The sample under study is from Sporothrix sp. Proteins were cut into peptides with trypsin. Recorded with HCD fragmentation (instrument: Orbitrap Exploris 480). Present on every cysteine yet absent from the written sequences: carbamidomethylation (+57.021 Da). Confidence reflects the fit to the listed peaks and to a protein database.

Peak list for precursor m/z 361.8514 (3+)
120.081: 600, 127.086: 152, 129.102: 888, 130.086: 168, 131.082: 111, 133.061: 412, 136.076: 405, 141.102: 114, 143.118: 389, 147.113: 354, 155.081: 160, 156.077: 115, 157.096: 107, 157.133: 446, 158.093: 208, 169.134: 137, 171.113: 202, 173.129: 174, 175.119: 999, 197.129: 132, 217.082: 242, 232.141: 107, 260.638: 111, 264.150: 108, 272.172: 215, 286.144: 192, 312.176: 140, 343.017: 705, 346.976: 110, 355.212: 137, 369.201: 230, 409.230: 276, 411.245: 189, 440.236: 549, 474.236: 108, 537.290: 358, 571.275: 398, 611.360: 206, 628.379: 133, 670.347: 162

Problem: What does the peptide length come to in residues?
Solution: It contains 10 residues.

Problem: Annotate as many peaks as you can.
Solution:
* 175.119 = y1 +R
* 312.176 = y2 +H
* 369.201 = y3 +G
* 440.236 = y4 +A
* 571.275 = y5 +M
* 286.144 = y5(2+)
* 670.347 = y6 +V
* 158.093 = y1-17

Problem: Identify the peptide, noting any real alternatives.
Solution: DQGLVMAGHR, 99%

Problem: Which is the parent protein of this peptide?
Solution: Translocon subunit (SEC61, A0ABP0BUI1, Sporothrix eucalyptigena), residues 396 to 405.